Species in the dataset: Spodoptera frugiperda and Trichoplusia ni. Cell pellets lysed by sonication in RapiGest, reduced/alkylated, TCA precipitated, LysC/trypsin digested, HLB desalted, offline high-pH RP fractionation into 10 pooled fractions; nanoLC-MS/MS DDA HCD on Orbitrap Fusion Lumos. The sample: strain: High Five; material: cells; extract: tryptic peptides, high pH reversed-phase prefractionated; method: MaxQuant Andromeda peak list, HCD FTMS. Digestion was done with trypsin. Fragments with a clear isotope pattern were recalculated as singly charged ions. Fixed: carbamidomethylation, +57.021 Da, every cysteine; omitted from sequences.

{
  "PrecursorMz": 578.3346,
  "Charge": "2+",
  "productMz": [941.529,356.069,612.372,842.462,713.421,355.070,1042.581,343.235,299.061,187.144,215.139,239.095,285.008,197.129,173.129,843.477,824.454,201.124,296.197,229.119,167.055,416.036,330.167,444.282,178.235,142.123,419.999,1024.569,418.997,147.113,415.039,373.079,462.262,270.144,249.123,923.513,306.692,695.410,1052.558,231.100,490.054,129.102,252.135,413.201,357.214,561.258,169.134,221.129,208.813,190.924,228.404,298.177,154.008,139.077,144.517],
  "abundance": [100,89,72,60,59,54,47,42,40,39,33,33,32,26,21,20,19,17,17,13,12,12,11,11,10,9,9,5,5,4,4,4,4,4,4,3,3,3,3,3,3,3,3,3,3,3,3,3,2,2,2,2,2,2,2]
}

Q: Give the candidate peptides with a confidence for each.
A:
1. ITVETPATPVK (0.99)

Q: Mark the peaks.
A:
  129.102 y1-18
  147.113 y1
  173.129 internal-TV-28
  187.144 a2
  197.129 b2-18
  201.124 internal-TV
  215.139 b2
  229.119 internal-VE
  231.100 internal-ET
  252.135 internal-TPA-18
  270.144 internal-TPA
  296.197 b3-18
  298.177 y6-17^2+
  306.692 y6^2+
  330.167 internal-TVE
  343.235 y3
  357.214 y7^2+
  444.282 y4
  462.262 y9-18^2+
  612.372 y6
  695.410 y7-18
  713.421 y7
  824.454 y8-18
  842.462 y8
  923.513 y9-18
  941.529 y9
  1024.569 y10-18
  1042.581 y10

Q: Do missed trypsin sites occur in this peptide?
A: No, none.

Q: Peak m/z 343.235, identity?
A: For m/z 343.235, the assignment is y3: the last 3 residues (PVK), charge 1+.